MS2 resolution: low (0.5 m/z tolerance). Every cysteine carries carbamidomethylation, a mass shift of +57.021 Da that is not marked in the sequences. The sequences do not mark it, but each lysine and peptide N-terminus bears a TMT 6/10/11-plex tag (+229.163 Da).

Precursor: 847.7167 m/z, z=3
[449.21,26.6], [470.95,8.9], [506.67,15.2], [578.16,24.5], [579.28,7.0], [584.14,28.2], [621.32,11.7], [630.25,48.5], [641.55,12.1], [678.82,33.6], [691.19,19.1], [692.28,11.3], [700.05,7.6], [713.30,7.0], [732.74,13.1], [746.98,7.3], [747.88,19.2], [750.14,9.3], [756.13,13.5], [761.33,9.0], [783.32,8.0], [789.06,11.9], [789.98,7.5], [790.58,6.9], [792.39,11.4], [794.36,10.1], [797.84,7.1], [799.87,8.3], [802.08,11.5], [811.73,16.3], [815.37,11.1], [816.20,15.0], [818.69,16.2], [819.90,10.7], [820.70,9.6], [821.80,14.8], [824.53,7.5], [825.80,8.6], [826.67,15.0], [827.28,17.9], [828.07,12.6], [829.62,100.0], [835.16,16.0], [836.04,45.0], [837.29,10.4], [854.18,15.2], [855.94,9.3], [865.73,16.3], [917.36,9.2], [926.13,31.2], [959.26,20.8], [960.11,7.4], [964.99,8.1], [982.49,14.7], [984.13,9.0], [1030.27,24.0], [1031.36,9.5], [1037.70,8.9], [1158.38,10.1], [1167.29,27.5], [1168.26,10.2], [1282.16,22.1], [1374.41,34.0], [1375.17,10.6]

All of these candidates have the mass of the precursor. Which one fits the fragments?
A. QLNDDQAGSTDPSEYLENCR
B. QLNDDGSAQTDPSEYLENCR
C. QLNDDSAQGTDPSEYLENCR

B. Tally of matched b and y ions: 15 for A, 18 for B and 15 for C.

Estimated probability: 99%
Peak labels: 630.25 -> b10²⁺, 1374.41 -> b11, 678.82 -> b11-H2O²⁺, 926.13 -> b15²⁺, 584.14 -> y9²⁺, 1167.29 -> y9, 578.16 -> y4, 1030.27 -> b8, 959.26 -> b7, 691.19 -> y5, 835.16 -> y14²⁺ or b14-H2O²⁺, 854.18 -> y6, 982.49 -> b16²⁺, 756.13 -> y12²⁺, 641.55 -> y10²⁺, 621.32 -> b10-H2O²⁺, 815.37 -> b5, 1168.26 -> y9 iso1, 1158.38 -> b9, 1031.36 -> b8 iso1, 700.05 -> b4, 960.11 -> b7 iso1, 579.28 -> y4 iso1